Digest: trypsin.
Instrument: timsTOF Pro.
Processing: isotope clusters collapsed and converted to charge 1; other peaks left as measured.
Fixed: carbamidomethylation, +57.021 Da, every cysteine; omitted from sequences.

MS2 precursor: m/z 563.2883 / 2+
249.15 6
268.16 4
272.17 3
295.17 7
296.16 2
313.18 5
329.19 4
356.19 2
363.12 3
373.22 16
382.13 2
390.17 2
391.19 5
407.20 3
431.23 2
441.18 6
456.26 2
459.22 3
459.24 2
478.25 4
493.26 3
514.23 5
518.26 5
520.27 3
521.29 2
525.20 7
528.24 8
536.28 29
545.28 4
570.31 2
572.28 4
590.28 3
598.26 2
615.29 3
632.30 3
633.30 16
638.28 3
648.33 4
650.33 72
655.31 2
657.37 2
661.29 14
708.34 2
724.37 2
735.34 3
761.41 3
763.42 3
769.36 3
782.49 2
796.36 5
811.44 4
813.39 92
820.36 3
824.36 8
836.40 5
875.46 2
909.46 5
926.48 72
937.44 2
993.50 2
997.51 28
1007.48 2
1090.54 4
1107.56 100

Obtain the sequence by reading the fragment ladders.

Charge 2+ and m/z 563.2883 put the neutral mass of the precursor at 1124.562 Da.

y ions, from the C-terminus, starting at water plus a proton (19.018):
y2 272.17: +253.15 = maybe P + R; order not shown
y3 373.22: +101.05 = T
y4 536.28: +163.06 = Y
y5 650.33: +114.05 = N
y6 813.39: +163.06 = Y
y7 926.48: +113.09 = L/I
y8 997.51: +71.03 = A
End of the y ladder to MH+: 128.06 = Q

The steps fix QALYNYT[253.15], where a mass stands for residues that they leave open. L is written for L/I.

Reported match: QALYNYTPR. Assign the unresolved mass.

253.15 = PR (calculated 253.154)
Peptide mass: 1124.561 Da (calculated).

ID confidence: 0.99
Peak identities: y2 at 272.17, b3-H2O at 295.17, b3-NH3 at 296.16, b3 at 313.18, y3-NH3 at 356.19, y3 at 373.22, y6(2+) at 407.20, int(YNY) at 441.18, b4-NH3 at 459.22, y4-H2O at 518.26, y4 at 536.28, b5-H2O at 572.28, y5-NH3 at 633.30, y5 at 650.33, b6-H2O at 735.34, y6-NH3 at 796.36, y6 at 813.39, b7-H2O at 836.40, y7-NH3 at 909.46, y7 at 926.48, y8 at 997.51